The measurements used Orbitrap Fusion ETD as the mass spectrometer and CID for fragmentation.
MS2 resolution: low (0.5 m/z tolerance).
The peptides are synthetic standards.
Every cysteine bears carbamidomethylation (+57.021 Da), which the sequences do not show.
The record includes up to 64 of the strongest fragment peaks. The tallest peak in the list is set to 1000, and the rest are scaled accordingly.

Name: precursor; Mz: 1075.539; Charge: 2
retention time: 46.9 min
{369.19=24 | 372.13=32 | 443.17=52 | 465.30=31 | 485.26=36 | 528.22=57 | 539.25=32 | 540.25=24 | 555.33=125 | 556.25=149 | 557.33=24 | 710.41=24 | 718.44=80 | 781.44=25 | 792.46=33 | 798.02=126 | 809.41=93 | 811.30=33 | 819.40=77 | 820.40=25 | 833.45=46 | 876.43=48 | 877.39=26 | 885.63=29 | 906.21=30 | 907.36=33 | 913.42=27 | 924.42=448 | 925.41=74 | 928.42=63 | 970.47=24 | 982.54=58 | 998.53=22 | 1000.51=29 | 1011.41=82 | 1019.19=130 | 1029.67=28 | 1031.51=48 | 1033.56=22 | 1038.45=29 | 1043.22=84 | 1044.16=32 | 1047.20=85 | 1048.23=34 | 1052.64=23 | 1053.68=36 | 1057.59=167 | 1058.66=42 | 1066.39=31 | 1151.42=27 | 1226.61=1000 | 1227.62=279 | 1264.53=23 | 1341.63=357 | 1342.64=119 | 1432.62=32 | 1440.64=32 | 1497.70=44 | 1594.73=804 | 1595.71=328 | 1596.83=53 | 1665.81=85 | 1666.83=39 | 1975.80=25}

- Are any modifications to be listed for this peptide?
  No reportable modification.

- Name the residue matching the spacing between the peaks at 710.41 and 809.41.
  Between the peaks lies a gap of 99.00, matching valine (V), for which the residue mass is 99.07.

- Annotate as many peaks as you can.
  555.33 y5, 718.44 y6, 819.40 y7, 982.54 y8, 1226.61 y10, 1341.63 y11, 1440.64 y12, 1497.70 y13, 1594.73 y14, 798.02 y14++, 1665.81 y15, 833.45 y15++, 913.42 y16++, 970.47 y17++, 1019.19 y18++, 485.26 b4, 556.25 b5, 710.41 b7, 809.41 b8, 924.42 b9, 1432.62 b13, 1975.80 b18, 539.25 b5-NH3, 792.46 b8-NH3, 907.36 b9-NH3, 1151.42 b11-NH3, 528.22 a5, 781.44 a8, 557.33 b5 iso1, 820.40 y7 iso1, 925.41 b9 iso1, 1227.62 y10 iso1, 1342.64 y11 iso1, 1666.83 y15 iso1

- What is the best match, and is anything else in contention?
  #1 LPNCAPGVDPFYTYPVAIR | near certain